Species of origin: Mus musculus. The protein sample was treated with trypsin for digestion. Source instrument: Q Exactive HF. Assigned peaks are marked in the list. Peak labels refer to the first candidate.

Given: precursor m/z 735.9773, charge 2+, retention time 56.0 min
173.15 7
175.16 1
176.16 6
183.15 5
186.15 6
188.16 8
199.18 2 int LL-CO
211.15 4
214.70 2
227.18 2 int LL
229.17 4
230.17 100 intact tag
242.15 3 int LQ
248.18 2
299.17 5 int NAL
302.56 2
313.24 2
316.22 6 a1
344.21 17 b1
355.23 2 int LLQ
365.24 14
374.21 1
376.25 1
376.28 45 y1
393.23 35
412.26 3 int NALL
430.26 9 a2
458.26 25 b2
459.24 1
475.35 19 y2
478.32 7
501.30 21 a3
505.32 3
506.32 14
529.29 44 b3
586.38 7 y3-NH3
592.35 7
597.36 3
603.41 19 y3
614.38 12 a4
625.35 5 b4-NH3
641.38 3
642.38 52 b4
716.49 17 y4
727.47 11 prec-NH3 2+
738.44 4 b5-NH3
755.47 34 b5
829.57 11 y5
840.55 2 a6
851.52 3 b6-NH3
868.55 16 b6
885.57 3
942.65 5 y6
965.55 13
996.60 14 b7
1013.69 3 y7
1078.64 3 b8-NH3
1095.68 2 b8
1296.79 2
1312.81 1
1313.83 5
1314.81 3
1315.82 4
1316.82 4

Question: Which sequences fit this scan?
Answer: (tmt)-NNALLLQVK(tmt) - almost certain, 99%

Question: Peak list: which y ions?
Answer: y1, y2, y3, y4, y5, y6 and y7.

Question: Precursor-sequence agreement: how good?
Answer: The calculated m/z equals 735.9740; accordingly, the error equals +4.4 ppm.

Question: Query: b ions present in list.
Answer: b1, b2, b3, b4, b5, b6, b7 and b8.

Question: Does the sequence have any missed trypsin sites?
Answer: None.